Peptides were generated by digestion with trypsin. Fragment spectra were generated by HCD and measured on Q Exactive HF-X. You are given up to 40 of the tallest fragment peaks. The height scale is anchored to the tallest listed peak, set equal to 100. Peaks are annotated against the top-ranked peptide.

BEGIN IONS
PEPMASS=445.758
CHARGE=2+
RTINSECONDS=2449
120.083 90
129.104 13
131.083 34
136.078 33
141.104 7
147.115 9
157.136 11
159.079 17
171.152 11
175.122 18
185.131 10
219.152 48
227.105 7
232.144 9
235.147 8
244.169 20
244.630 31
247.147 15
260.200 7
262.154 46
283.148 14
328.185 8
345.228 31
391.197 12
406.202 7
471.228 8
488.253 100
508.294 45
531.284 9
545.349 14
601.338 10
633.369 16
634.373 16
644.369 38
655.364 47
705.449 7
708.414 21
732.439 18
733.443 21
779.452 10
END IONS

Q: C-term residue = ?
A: It is lysine (K).

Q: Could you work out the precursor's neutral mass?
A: Using (m/z − 1.00728) × 2, the mass is 889.501 Da.

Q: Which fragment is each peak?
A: y1 at 147.115, y2 at 244.169, y5 at 531.284, y6 at 644.369, b2 at 247.147, y1-H2O at 129.104, a2 at 219.152, Imm-F at 120.083

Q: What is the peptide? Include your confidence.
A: {"FVLADTPK": "secure"}
Likely interfering peptide: KVIEYVIPESR [z=3] - y1 at 175.122, y2 at 262.154, y3 at 391.197, y4 at 488.253, y5 at 601.338, b5 at 633.369, b6 at 732.439